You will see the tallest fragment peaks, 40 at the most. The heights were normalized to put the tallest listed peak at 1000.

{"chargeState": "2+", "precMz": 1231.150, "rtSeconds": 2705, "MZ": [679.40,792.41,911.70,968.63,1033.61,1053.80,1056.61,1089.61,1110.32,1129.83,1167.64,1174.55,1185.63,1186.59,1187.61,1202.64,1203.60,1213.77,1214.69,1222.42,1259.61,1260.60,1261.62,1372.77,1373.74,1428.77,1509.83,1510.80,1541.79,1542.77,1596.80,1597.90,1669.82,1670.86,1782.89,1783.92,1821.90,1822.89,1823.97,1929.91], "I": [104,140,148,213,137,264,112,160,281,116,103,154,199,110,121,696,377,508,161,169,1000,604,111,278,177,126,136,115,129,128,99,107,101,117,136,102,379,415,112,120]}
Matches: {"NQLGLNPQSHLPELQLFQAEGK": "high"}
Mods: none
Elemental formula: C109H173N31O34
Calculated mass: 2460.2761 Da
Share of listed intensity explained: 84%
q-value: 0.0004
What each peak is:
679.40 y(6)
792.41 y(7) +L
1033.61 y(9) +LQ
1259.61 y(11) +PE
1372.77 y(12) +L
1509.83 y(13) +H
1596.80 y(14) +S
1821.90 y(16) +PQ
911.70 y(16)^2
968.63 y(17)^2 +N
1053.80 y(19)^2 +GL
1110.32 y(20)^2 +L
1089.61 b(10)
1202.64 b(11) +L
1428.77 b(13) +PE
1541.79 b(14) +L
1669.82 b(15) +Q
1782.89 b(16) +L
1929.91 b(17) +F
1129.83 b(20)^2 +QAE
1185.63 b(11)-NH3
1222.42 precursor-H2O^2
1186.59 b(11)-NH3 iso1
1203.60 b(11) iso1
1260.60 y(11) iso1
1373.74 y(12) iso1
1510.80 y(13) iso1
1542.77 b(14) iso1
1597.90 y(14) iso1
1670.86 b(15) iso1
1783.92 b(16) iso1
1822.89 y(16) iso1

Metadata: Recorded for this sample: run type: standard; material: synthetic tryptic peptide pool. Fragmentation: CID; instrument: Orbitrap Fusion ETD. Fragment tolerance: 0.5 m/z. No biological sample was used; the peptides were synthesised.